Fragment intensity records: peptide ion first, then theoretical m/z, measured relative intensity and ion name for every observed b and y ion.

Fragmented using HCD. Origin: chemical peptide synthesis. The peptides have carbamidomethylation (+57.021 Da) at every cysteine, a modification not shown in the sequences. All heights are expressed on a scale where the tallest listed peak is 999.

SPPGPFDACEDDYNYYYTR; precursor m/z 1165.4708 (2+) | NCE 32
peak 175.12 I=60 = y1+
peak 185.09 I=300 = b2+
peak 276.17 I=70 = y2+
peak 282.14 I=80 = b3+
peak 339.17 I=60 = b4+
peak 439.23 I=110 = y3+
peak 583.29 I=20 = b6+
peak 602.29 I=140 = y4+
peak 765.36 I=80 = y5+
peak 769.35 I=40 = b8+
peak 879.40 I=90 = y6+
peak 996.39 I=90 = y15++
peak 1024.90 I=60 = y16++
peak 1042.46 I=320 = y7+
peak 1073.43 I=509 = y17++
peak 1121.95 I=999 = y18++
peak 1157.49 I=200 = y8+
peak 1272.52 I=140 = y9+
peak 1401.56 I=130 = y10+
peak 1561.59 I=190 = y11+
peak 1632.63 I=320 = y12+
peak 1747.65 I=110 = y13+
peak 1894.72 I=30 = y14+
peak 1991.78 I=60 = y15+

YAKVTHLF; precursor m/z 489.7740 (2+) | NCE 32
peak 166.09 I=410 = y1+
peak 235.11 I=360 = b2+
peak 279.17 I=330 = y2+
peak 350.69 I=589 = b6++
peak 363.20 I=70 = b3+
peak 372.72 I=290 = y6++
peak 407.23 I=140 = b7++
peak 408.24 I=240 = y7++
peak 416.23 I=559 = y3+
peak 462.27 I=120 = b4+
peak 517.28 I=320 = y4+
peak 563.32 I=110 = b5+
peak 616.35 I=360 = y5+
peak 700.38 I=999 = b6+
peak 744.44 I=569 = y6+
peak 813.46 I=40 = b7+
peak 815.48 I=350 = y7+

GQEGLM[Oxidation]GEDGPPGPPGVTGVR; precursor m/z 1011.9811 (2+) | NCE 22
peak 175.12 I=300 = y1+
peak 186.09 I=40 = b2+
peak 274.19 I=60 = y2+
peak 315.13 I=20 = b3+
peak 331.21 I=330 = y3+
peak 372.15 I=20 = b4+
peak 432.26 I=360 = y4+
peak 485.24 I=100 = b5+
peak 531.32 I=20 = y5+
peak 588.35 I=40 = y6+
peak 632.27 I=210 = b6+
peak 685.40 I=160 = y7+
peak 689.29 I=50 = b7+
peak 696.35 I=10 = y15++
peak 769.87 I=200 = y16++
peak 782.45 I=639 = y8+
peak 818.33 I=190 = b8+
peak 826.41 I=110 = y17++
peak 839.47 I=160 = y9+
peak 854.92 I=500 = y18++
peak 919.44 I=649 = y19++
peak 933.36 I=739 = b9+
peak 936.53 I=300 = y10+
peak 983.47 I=20 = y20++
peak 990.38 I=390 = b10+
peak 1033.58 I=829 = y11+
peak 1087.44 I=120 = b11+
peak 1090.60 I=999 = y12+
peak 1184.49 I=70 = b12+
peak 1205.63 I=450 = y13+
peak 1241.51 I=280 = b13+
peak 1334.67 I=70 = y14+
peak 1338.56 I=60 = b14+
peak 1391.69 I=480 = y15+
peak 1435.62 I=20 = b15+
peak 1538.73 I=200 = y16+
peak 1591.71 I=170 = b17+
peak 1692.75 I=130 = b18+
peak 1708.83 I=20 = y18+
peak 1749.77 I=10 = b19+
peak 1848.84 I=170 = b20+

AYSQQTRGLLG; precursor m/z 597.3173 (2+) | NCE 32
peak 189.12 I=230 = y2+
peak 235.11 I=280 = b2+
peak 322.14 I=60 = b3+
peak 372.72 I=40 = y7++
peak 446.72 I=40 = b8++
peak 515.33 I=80 = y5+
peak 616.38 I=270 = y6+
peak 744.44 I=430 = y7+
peak 835.41 I=50 = b7+
peak 872.49 I=190 = y8+
peak 892.43 I=190 = b8+
peak 959.53 I=999 = y9+
peak 1005.51 I=360 = b9+

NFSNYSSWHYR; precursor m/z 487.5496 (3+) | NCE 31
peak 175.12 I=330 = y1+
peak 238.12 I=223 = y3++
peak 262.12 I=181 = b2+
peak 338.18 I=542 = y2+
peak 349.15 I=53 = b3+
peak 374.68 I=159 = y5++
peak 418.20 I=319 = y6++
peak 475.24 I=829 = y3+
peak 499.73 I=361 = y7++
peak 556.75 I=234 = y8++
peak 562.23 I=96 = b9++
peak 600.27 I=287 = y9++
peak 626.26 I=32 = b5+
peak 661.32 I=351 = y4+
peak 673.80 I=21 = y10++
peak 748.35 I=595 = y5+
peak 835.38 I=999 = y6+
peak 998.45 I=319 = y7+
peak 1112.49 I=42 = y8+
peak 1123.46 I=42 = b9+

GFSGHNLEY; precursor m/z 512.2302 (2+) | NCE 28
peak 182.08 I=999 = y1+
peak 205.10 I=150 = b2+
peak 292.13 I=20 = b3+
peak 311.12 I=30 = y2+
peak 357.17 I=30 = b7++
peak 421.69 I=30 = b8++
peak 486.21 I=60 = b5+
peak 600.25 I=110 = b6+
peak 675.31 I=30 = y5+
peak 713.34 I=330 = b7+
peak 732.33 I=30 = y6+
peak 819.36 I=250 = y7+
peak 842.38 I=659 = b8+

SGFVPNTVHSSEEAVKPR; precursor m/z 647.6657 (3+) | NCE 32
peak 145.06 I=20 = b2+
peak 175.12 I=30 = y1+
peak 272.17 I=40 = y2+
peak 292.13 I=390 = b3+
peak 391.20 I=30 = b4+
peak 400.27 I=30 = y3+
peak 499.34 I=10 = y4+
peak 570.29 I=70 = y10++
peak 570.37 I=20 = y5+
peak 670.35 I=50 = y12++
peak 699.41 I=30 = y6+
peak 703.34 I=10 = b7+
peak 727.37 I=70 = y13++
peak 775.90 I=999 = y14++
peak 825.43 I=70 = y15++
peak 828.46 I=20 = y7+
peak 898.97 I=10 = y16++
peak 915.49 I=50 = y8+
peak 1002.52 I=110 = y9+
peak 1139.58 I=140 = y10+
peak 1238.65 I=20 = y11+